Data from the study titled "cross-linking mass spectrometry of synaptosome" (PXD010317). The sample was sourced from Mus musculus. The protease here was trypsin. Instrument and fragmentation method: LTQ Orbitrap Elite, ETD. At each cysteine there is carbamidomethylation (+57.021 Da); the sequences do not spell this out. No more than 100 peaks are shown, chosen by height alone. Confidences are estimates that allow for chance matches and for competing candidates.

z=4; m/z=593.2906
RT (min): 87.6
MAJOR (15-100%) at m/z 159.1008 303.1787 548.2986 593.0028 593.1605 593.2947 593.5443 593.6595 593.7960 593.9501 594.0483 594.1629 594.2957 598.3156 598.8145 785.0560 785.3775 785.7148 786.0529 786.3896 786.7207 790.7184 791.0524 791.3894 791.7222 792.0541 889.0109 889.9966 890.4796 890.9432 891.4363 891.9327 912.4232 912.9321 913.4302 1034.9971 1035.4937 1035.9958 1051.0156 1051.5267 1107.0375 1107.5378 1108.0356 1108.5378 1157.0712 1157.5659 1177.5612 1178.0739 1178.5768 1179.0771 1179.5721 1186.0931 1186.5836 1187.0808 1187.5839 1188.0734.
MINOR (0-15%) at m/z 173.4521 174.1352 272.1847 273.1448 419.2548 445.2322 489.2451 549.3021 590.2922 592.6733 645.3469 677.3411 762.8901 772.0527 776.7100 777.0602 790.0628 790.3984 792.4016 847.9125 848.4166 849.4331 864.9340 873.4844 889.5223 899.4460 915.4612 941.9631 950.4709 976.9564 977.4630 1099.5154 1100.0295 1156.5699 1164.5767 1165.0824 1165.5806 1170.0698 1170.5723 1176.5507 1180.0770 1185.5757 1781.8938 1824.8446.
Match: REEGTAVLGAGHGPDTEEEFLR 0.99
Theoretical neutral mass: 2369.1248 Da
Precursor mass error: +3.6 ppm
Share of listed intensity explained: 36%
Bonds covered: 11 of 21
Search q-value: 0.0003
Taxon: Mus musculus
Residues the ladder does not order: E3-G4, A6-L8, G9-H12, G13-E17
Peak annotations:
159.1008  z1
174.1352  c1
272.1847  z2
303.1787  c2
419.2548  z3
489.2451  c4
548.2986  z4
549.3021  z4+H
590.2922  c5
593.2947  parent^4
593.5443  parent^4 iso1
593.7960  parent^4 iso2
594.0483  parent^4 iso3
598.3156  c12^2
598.8145  c12^2 iso1
677.3411  z5
790.7184  parent^3
791.0524  parent^3 iso1
791.3894  parent^3 iso2
791.7222  parent^3 iso3
847.9125  c17^2
848.4166  c17^2 iso1
873.4844  c8
941.9631  z18^2
976.9564  c19^2
977.4630  c19^2 iso1
1034.9971  z20^2
1035.4937  z20^2 iso1
1035.9958  z20^2 iso2
1099.5154  z21^2
1107.0375  c21^2
1107.5378  c21^2 iso1
1108.0356  c21^2 iso2
1108.5378  c21^2 iso3
1185.5757  parent^2